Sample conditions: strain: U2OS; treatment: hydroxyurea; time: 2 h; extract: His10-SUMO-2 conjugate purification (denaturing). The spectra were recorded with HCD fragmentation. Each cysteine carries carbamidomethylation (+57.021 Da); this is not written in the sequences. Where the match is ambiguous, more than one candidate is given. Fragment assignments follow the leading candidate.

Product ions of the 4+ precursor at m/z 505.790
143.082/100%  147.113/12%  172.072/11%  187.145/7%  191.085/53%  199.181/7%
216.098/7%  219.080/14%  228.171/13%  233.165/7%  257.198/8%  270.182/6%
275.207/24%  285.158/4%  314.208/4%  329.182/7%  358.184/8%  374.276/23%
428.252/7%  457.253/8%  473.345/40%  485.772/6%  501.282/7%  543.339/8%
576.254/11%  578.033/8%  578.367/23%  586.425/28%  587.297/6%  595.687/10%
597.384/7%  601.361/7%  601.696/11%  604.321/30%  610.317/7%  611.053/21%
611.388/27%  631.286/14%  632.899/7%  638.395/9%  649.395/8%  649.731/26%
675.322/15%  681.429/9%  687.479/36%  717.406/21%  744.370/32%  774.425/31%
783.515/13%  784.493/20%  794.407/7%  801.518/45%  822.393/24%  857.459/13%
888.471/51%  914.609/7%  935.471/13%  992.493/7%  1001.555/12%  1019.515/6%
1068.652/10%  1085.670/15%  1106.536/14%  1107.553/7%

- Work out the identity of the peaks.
  147.113 y1 +K | 275.207 y2 +K | 374.276 y3 +V | 473.345 y4 +V | 586.425 y5 +L | 687.479 y6 +T | 801.518 y7 +N | 914.609 y8 +L | 1085.670 y10 +GN | 543.339 y10++ | 601.361 y16+++ | 219.080 b2 +SM | 576.254 b5 +NSR | 675.322 b6 +V | 822.393 b7 +F | 935.471 b8 +I | 992.493 b9 +G | 1106.536 b10 +N | 610.317 b11++ +L | 257.198 y2-H2O | 783.515 y7-H2O | 784.493 y7-NH3 | 1068.652 y10-NH3 | 191.085 a2 | 501.282 precursor-H2O++++ | 172.072 GN internal | 216.098 NT internal | 228.171 VK internal | 285.158 IGN internal | 314.208 TLV internal | 329.182 LNT internal | 358.184 NSR internal | 428.252 NTLV internal | 457.253 NSRV internal | 601.696 y16+++ isotope

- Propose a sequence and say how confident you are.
  SMNSRVFIGNLNTLVVKK
How sure: 0.99

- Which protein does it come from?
  Heterogeneous nuclear ribonucleoprotein C-like 1 (HNRNPCL1, O60812), residues 13 to 30 (not unique: other genes encoding it, 3).

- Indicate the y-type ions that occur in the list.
  y1, y2, y3, y4, y5, y6, y7, y8, y10 and y16.